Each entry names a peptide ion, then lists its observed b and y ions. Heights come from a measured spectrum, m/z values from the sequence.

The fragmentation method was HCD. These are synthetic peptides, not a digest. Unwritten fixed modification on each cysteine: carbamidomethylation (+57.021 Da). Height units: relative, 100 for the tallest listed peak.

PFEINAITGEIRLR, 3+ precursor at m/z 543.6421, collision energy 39
175.12	87	y(1)
245.13	80	b(2)
279.20	12	y(4)(2+)
288.20	17	y(2)
374.17	51	b(3)
422.75	20	y(7)(2+)
479.30	27	y(8)(2+)
487.26	7	b(4)
514.81	33	y(9)(2+)
557.39	13	y(4)
571.84	65	y(10)(2+)
628.38	76	y(11)(2+)
692.90	90	y(12)(2+)
743.45	19	y(6)
766.43	100	y(13)(2+)
844.50	37	y(7)
957.58	13	y(8)
1028.62	6	y(9)
1142.66	8	y(10)

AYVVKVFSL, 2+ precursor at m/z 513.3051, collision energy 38
132.10	24	y(1)
219.13	27	y(2)
235.11	100	b(2)
281.17	1	b(5)(2+)
297.19	1	y(5)(2+)
334.18	27	b(3)
366.20	8	y(3)
396.25	1	y(7)(2+)
404.24	5	b(7)(2+)
433.24	4	b(4)
465.27	2	y(4)
561.34	5	b(5)
593.37	17	y(5)
660.41	6	b(6)
692.43	13	y(6)
791.50	4	y(7)
807.48	1	b(7)
894.51	1	b(8)

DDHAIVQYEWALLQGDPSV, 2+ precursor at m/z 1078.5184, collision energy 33
118.09	1	y(1)
205.12	12	y(2)
302.17	100	y(3)
368.12	12	b(3)
417.20	6	y(4)
439.16	36	b(4)
474.22	2	y(5)
536.24	3	b(9)(2+)
552.24	39	b(5)
602.28	7	y(6)
629.28	6	b(10)(2+)
651.31	29	b(6)
664.80	6	b(11)(2+)
715.36	6	y(7)
721.34	1	b(12)(2+)
779.37	20	b(7)
828.45	2	y(8)
899.48	1	y(9)
942.43	12	b(8)
1071.47	23	b(9)
1257.55	8	b(10)
1328.59	13	b(11)
1441.67	5	b(12)
1554.76	1	b(13)

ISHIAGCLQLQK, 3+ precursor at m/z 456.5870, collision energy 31
147.11	100	y(1)
201.12	34	b(2)
275.17	33	y(2)
315.20	22	y(5)(2+)
338.18	73	b(3)
370.18	13	b(7)(2+)
388.26	62	y(3)
451.27	28	b(4)
516.31	66	y(4)
522.30	16	b(5)
579.32	39	b(6)
627.83	18	y(11)(2+)
629.40	42	y(5)
739.36	74	b(7)
852.44	17	b(8)

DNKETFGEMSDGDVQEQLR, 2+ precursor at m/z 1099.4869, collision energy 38
175.12	32	y(1)
230.08	13	b(2)
288.20	10	y(2)
358.17	8	b(3)
416.26	24	y(3)
487.21	41	b(4)
545.30	13	y(4)
588.26	12	b(5)
673.36	15	y(5)
772.43	80	y(6)
887.46	7	y(7)
944.48	100	y(8)
1041.97	7	y(18)(2+)
1059.51	18	y(9)
1146.54	41	y(10)
1277.58	38	y(11)
1406.62	16	y(12)
1463.64	45	y(13)
1610.71	15	y(14)
1711.76	13	y(15)

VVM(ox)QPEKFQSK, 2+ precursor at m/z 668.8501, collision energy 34
147.11	8	y(1)
199.14	25	b(2)
234.14	18	y(2)
346.18	29	b(3)
362.20	7	y(3)
432.23	7	y(7)(2+)
474.24	6	b(4)
488.25	2	b(8)(2+)
509.27	15	y(4)
569.78	23	y(9)(2+)
619.32	12	y(10)(2+)
637.37	20	y(5)
700.33	2	b(6)
766.41	5	y(6)
828.43	2	b(7)
863.46	100	y(7)
975.50	10	b(8)
991.52	8	y(8)
1103.56	4	b(9)
1138.56	13	y(9)

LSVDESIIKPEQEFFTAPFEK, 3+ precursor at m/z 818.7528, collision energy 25
147.11	6	y(1)
201.12	61	b(2)
276.16	4	y(2)
300.19	5	b(3)
415.22	26	b(4)
420.22	5	y(7)(2+)
423.22	2	y(3)
493.75	5	y(8)(2+)
520.28	44	y(4)
544.26	21	b(5)
558.27	8	y(9)(2+)
591.31	20	y(5)
606.33	1	b(11)(2+)
622.30	3	y(10)(2+)
631.29	12	b(6)
670.36	5	b(12)(2+)
692.36	39	y(6)
734.88	14	b(13)(2+)
735.35	48	y(12)(2+)
744.38	13	b(7)
799.40	64	y(13)(2+)
808.41	6	b(14)(2+)
839.43	56	y(7)
855.94	65	y(14)(2+)
857.46	17	b(8)
881.95	2	b(15)(2+)
912.48	31	y(15)(2+)
956.00	78	y(16)(2+)
967.99	2	b(17)(2+)
985.56	5	b(9)
986.50	25	y(8)
1020.52	43	y(17)(2+)
1078.03	100	y(18)(2+)
1115.54	10	y(9)
1127.57	45	y(19)(2+)
1171.08	28	y(20)(2+)
1211.65	3	b(11)
1243.60	3	y(10)
1339.71	2	b(12)
1372.64	2	y(11)
1468.75	3	b(13)
1469.69	22	y(12)
1597.79	2	y(13)

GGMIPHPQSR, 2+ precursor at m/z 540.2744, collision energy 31
175.12	2	y(1)
246.09	29	b(3)
262.15	1	y(2)
312.66	5	y(5)(2+)
359.17	4	b(4)
361.19	32	y(6)(2+)
390.21	1	y(3)
417.73	4	y(7)(2+)
456.23	1	b(5)
483.25	1	y(8)(2+)
487.26	35	y(4)
511.76	1	y(9)(2+)
593.29	3	b(6)
624.32	6	y(5)
721.37	100	y(6)
818.40	1	b(8)
834.46	3	y(7)

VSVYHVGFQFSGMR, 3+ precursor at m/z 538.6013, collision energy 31
175.12	65	y(1)
187.11	45	b(2)
225.61	2	y(4)(2+)
299.14	5	y(5)(2+)
306.16	3	y(2)
363.17	26	y(6)(2+)
363.18	26	y(3)
371.70	9	b(7)(2+)
450.21	70	y(4)
509.26	5	b(9)(2+)
583.28	75	y(10)(2+)
586.30	37	b(5)
597.28	81	y(5)
664.81	39	y(11)(2+)
685.37	6	b(6)
714.35	34	y(12)(2+)
725.34	17	y(6)
757.86	100	y(13)(2+)
872.41	5	y(7)
889.46	8	b(8)
929.43	74	y(8)
1017.52	7	b(9)
1028.50	45	y(9)
1165.56	8	y(10)

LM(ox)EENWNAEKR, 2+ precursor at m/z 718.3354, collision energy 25
175.12	24	y(1)
261.13	41	b(2)
303.21	41	y(2)
390.17	22	b(3)
432.26	15	y(3)
459.23	3	y(7)(2+)
503.29	14	y(4)
519.21	18	b(4)
523.75	5	y(8)(2+)
588.28	32	y(9)(2+)
617.34	35	y(5)
633.25	9	b(5)
661.79	53	y(10)(2+)
803.42	28	y(6)
819.33	8	b(6)
917.46	43	y(7)
933.38	4	b(7)
1004.41	5	b(8)
1046.50	30	y(8)
1133.46	11	b(9)
1175.54	100	y(9)
1261.55	2	b(10)

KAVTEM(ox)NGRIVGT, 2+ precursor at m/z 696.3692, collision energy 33
120.07	21	y(1)
177.09	10	y(2)
200.14	60	b(2)
276.16	4	y(3)
299.21	91	b(3)
389.24	2	y(4)
400.26	27	b(4)
502.25	63	b(9)(2+)
529.30	27	b(5)
547.27	3	y(10)(2+)
558.80	36	b(10)(2+)
602.36	28	y(6)
608.33	70	b(11)(2+)
636.84	38	b(12)(2+)
676.33	3	b(6)
716.40	43	y(7)
790.38	5	b(7)
863.44	45	y(8)
992.48	42	y(9)
1003.50	5	b(9)
1093.53	100	y(10)
1116.58	4	b(10)
1192.60	48	y(11)
1263.64	36	y(12)

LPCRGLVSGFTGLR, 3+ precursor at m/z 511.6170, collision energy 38
175.12	21	y(1)
211.14	2	b(2)
223.64	1	y(4)(2+)
264.14	1	b(4)(2+)
288.20	3	y(2)
292.65	14	b(5)(2+)
297.17	1	y(5)(2+)
345.22	18	y(3)
349.19	3	b(6)(2+)
398.73	1	b(7)(2+)
446.27	37	y(4)
470.76	1	b(9)(2+)
527.28	2	b(4)
581.84	4	y(11)(2+)
584.30	26	b(5)
593.34	14	y(5)
650.36	33	y(6)
661.85	30	y(12)(2+)
679.87	1	b(13)(2+)
697.38	15	b(6)
710.38	100	y(13)(2+)
737.39	63	y(7)
796.45	4	b(7)
836.46	11	y(8)
883.48	1	b(8)
940.50	4	b(9)
949.55	1	y(9)
1006.57	7	y(10)
1245.64	1	b(12)

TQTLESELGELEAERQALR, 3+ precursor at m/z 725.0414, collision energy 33
175.12	25	y(1)
230.11	35	b(2)
331.16	10	b(3)
543.31	8	y(9)(2+)
607.83	2	y(10)(2+)
636.34	13	y(11)(2+)
692.88	16	y(12)(2+)
757.40	12	y(13)(2+)
800.92	44	y(14)(2+)
865.44	48	y(15)(2+)
902.45	3	b(8)
921.98	38	y(16)(2+)
972.51	100	y(17)(2+)
972.52	100	y(8)